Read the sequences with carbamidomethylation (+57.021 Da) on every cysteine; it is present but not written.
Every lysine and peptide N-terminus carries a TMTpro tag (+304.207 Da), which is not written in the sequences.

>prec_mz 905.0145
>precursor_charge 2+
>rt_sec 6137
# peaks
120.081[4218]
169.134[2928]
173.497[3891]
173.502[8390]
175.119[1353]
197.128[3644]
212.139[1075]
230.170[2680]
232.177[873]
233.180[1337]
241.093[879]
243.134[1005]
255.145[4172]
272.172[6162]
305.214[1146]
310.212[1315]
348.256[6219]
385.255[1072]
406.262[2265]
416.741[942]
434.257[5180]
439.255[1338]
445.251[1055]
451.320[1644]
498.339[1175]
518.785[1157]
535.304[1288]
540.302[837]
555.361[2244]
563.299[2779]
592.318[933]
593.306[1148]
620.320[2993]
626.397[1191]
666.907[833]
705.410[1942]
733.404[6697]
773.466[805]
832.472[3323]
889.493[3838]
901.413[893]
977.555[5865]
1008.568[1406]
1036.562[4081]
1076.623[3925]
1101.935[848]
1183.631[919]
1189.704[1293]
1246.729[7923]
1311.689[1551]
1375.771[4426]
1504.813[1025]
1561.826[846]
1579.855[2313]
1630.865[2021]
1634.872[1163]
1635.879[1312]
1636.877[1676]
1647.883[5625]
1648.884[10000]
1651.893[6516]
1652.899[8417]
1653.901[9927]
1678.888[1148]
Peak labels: [(175.12, "y1 +R"), (272.17, "y2 +P"), (385.26, "y3 +I"), (498.34, "y4 +L"), (555.36, "y5 +G"), (626.40, "y6 +A"), (773.47, "y7 +F"), (977.56, "y9 +GF"), (1076.62, "y10 +V"), (1189.70, "y11 +I"), (1246.73, "y12 +G"), (1375.77, "y13 +E"), (434.26, "b1 +E"), (563.30, "b2 +E"), (620.32, "b3 +G"), (733.40, "b4 +I"), (832.47, "b5 +V"), (889.49, "b6 +G"), (1036.56, "b7 +F"), (1183.63, "b8 +F"), (1311.69, "b10 +AG"), (255.15, "y2-NH3"), (406.26, "a1"), (535.30, "a2"), (705.41, "a4"), (1008.57, "a7"), (120.08, "imm(F)"), (305.21, "cleaved tag")]
Hits:
  EEGIVGFFAGLIPR, 99%
Modified residues: only the fixed ones; Chemical formula: C79[13C]7H134N18[15N]2O22; Mass error: -0.7 ppm; Share of listed intensity explained: 47%; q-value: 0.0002; Species: Rattus norvegicus; Order not fixed by the main ion series: none

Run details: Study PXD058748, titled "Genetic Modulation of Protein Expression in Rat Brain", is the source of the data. Species of origin: Rattus norvegicus. Sample conditions: material: whole brain. The peptides result from digestion with trypsin. These are HCD spectra acquired on Orbitrap Fusion.